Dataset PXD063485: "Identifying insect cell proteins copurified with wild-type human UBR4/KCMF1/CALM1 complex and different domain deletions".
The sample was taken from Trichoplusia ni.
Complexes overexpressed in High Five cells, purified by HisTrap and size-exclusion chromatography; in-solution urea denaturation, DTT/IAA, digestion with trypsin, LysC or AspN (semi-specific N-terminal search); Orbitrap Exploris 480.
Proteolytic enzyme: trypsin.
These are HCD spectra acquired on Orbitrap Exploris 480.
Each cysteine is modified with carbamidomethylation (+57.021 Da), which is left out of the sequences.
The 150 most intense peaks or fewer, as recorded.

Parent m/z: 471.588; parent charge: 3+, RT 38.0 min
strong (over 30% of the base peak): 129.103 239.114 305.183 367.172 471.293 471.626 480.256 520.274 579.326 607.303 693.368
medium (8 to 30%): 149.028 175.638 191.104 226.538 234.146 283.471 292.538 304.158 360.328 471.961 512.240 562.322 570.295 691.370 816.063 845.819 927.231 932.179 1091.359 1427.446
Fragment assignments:
  234.146 y(2) +SK
  305.183 y(3) +A
  520.274 y(5) +SQ
  607.303 y(6) +S
  304.158 y(6)²⁺
  239.114 b(2) +TH
  367.172 b(4) +GA
  480.256 b(5) +I
  579.326 b(6) +V
  693.368 b(7) +N
  129.103 y(1)-H2O
Peptide: THGAIVNISSQASK
Chance of being right: 99%
Next best: none found
Mods: none
Formula: C59H101N19O21
Calculated monoisotopic mass: 1411.7419 Da
Matched intensity: 51%
Bonds covered: 9 of 13
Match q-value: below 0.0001
Protein: L-xylulose reductase-like (LOC113492142, A0A7E5VAG5)
Protein positions: 127-140
Precursor neutral mass: 1411.742 Da
Residues whose order the peaks leave open: T1-H2, G3-A4, S10-Q11, S13-K14